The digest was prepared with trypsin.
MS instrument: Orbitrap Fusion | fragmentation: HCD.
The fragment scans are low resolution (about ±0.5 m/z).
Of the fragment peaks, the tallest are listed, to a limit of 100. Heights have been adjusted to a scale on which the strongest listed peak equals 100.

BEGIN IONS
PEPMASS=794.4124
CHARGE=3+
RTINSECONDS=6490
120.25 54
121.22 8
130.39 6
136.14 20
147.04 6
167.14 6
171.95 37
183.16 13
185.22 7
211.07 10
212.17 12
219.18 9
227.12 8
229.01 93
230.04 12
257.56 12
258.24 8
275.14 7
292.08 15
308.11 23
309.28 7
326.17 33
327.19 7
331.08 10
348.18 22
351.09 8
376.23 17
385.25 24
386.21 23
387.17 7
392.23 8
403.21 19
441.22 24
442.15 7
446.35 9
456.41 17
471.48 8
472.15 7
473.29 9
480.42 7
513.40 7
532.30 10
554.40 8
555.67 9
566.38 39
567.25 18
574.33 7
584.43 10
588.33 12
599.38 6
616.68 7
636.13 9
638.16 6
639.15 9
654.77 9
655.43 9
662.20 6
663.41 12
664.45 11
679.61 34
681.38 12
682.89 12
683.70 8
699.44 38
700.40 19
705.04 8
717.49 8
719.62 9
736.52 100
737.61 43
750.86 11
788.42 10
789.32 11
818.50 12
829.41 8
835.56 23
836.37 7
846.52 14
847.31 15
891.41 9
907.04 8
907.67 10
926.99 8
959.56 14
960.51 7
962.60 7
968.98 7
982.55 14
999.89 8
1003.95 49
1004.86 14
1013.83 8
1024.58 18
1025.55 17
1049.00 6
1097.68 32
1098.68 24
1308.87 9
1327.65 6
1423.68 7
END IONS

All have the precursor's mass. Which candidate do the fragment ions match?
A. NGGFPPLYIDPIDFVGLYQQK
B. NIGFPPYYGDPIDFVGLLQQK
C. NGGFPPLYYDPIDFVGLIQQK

A: NGGFPPLYIDPIDFVGLYQQK. Compare the matched b and y ions: 18 for A, 7 for B and 11 for C.

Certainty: high
Peak assignments:
- y1, 147.04
- y2, 275.14
- y3, 403.21
- y4, 566.38
- y5, 679.61
- y6, 736.52
- y7, 835.56
- y8, 982.55
- y9, 1097.68
- y11^2+, 654.77
- y17^2+, 1003.95
- b2, 171.95
- b3, 229.01
- b4, 376.23
- b5, 473.29
- b8, 846.52
- b9, 959.56
- y2-NH3, 258.24
- y3-H2O, 385.25
- b3-H2O, 211.07
- b3-NH3, 212.17
- b8-NH3, 829.41
- a7, 655.43
- y7-NH3 or a8, 818.50
- immonium F, 120.25
- immonium Y, 136.14
- y4 13C, 567.25
- y6 13C, 737.61
- y7 13C, 836.37
- b9 13C, 960.51
- y9 13C, 1098.68